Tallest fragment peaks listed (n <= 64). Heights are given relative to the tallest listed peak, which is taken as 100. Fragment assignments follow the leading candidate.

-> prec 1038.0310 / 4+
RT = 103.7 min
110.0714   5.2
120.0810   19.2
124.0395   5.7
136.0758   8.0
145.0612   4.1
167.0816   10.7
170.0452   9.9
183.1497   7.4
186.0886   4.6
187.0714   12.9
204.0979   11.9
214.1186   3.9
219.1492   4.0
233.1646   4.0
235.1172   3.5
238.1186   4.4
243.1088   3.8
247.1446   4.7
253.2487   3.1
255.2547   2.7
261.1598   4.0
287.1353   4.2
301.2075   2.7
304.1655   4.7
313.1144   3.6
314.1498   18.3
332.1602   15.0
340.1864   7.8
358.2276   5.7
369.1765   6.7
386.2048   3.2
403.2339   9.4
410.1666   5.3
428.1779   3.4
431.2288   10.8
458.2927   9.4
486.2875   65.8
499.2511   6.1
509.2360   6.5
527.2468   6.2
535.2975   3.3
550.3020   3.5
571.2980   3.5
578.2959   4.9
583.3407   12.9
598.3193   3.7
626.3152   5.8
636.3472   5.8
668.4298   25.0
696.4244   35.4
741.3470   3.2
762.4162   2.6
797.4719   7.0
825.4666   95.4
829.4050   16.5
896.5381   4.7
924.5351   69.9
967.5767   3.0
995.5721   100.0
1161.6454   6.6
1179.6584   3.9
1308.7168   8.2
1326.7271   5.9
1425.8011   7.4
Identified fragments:
204.0979 → y2
829.4050 → y9
301.2075 → b1
358.2276 → b2
486.2875 → b3
583.3407 → b4
696.4244 → b5
825.4666 → b6
924.5351 → b7
995.5721 → b8
1179.6584 → b10
1326.7271 → b11
1425.8011 → b12
186.0886 → y2-H2O
187.0714 → y2-NH3
1161.6454 → b10-H2O
1308.7168 → b11-H2O
458.2927 → a3
668.4298 → a5
797.4719 → a6
896.5381 → a7
967.5767 → a8
214.1186 → int. VN
219.1492 → int. FV-CO
233.1646 → int. FL-CO
235.1172 → int. HP
243.1088 → int. NQ
247.1446 → int. FV
261.1598 → int. FL
287.1353 → int. TGQ
314.1498 → int. PSF-H2O
332.1602 → int. PSF
340.1864 → int. PIE
386.2048 → int. LASN
428.1779 → int. PN[+0.9840]GGT
431.2288 → int. PSFV
527.2468 → int. PN[+0.9840]GGTV
578.2959 → int. PSFVF
110.0714 → immonium H
120.0810 → immonium F
136.0758 → immonium Y
Possible peptides:
1) [+229.1629]-AGQPIEVAPSFVFLASNQC[+45.9877]SSYITGQVLHPN[+0.9840]GGTVVNA (0.70)
2) [+229.1629]-AGQPIEVAPSFVFLASNQC[+45.9877]SSYITGQVLHPNGGTVVNA via the M+1 peak (0.10)
Either deamidation, or the instrument picked a heavier isotope.
Neutral mass: 4148.095 Da

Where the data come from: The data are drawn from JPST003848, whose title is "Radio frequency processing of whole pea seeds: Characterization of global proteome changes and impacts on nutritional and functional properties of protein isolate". The sample was prepared from Lathyrus oleraceus subsp. oleraceus. Recorded for this sample: material: seed protein isolate. The sample was digested using trypsin. The instrument used was Q Exactive.